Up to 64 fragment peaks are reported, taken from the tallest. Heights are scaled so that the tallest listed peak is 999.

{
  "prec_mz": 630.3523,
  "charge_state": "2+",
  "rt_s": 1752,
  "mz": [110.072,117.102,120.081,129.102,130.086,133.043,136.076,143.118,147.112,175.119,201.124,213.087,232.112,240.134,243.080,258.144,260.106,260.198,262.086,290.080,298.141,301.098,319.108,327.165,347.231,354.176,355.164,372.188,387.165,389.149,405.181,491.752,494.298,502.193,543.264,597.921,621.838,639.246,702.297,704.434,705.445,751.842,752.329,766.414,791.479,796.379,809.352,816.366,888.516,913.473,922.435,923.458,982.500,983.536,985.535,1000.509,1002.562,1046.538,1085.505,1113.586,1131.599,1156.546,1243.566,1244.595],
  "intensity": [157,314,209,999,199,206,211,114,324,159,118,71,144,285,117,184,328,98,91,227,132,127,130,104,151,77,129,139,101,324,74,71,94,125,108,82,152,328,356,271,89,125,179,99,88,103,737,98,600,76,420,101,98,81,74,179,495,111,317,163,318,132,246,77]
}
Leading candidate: KENPSPLFSIK [0.99]
Modifications: none | Calculated monoisotopic mass: 1258.6921 Da | Matched intensity: 45% | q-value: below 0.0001 | Protein: PHD and RING finger domain-containing protein 1 (PHRF1, Q9P1Y6) | Observed mass: 1258.690 Da
Fragment ions: 120.081 -> immonium F | 129.102 -> y1-H2O | 130.086 -> y1-NH3 | 147.112 -> y1 | 240.134 -> b2-H2O | 258.144 -> b2 | 260.198 -> y2 | 327.165 -> b6^2+ | 347.231 -> y3 | 354.176 -> b3-H2O | 355.164 -> b3-NH3 | 372.188 -> b3 | 491.752 -> b9-H2O^2+ | 494.298 -> y4 | 621.838 -> precursor-NH3^2+ | 704.434 -> y6 | 766.414 -> b7 | 791.479 -> y7 | 888.516 -> y8 | 913.473 -> b8 | 982.500 -> b9-H2O | 985.535 -> y9-NH3 | 1000.509 -> b9 | 1002.562 -> y9 | 1113.586 -> b10 | 1131.599 -> y10

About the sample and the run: In terms of species, the sample is from Homo sapiens. The enzyme used for digestion was trypsin. Precursors were fragmented using HCD; instrument: Q Exactive Plus.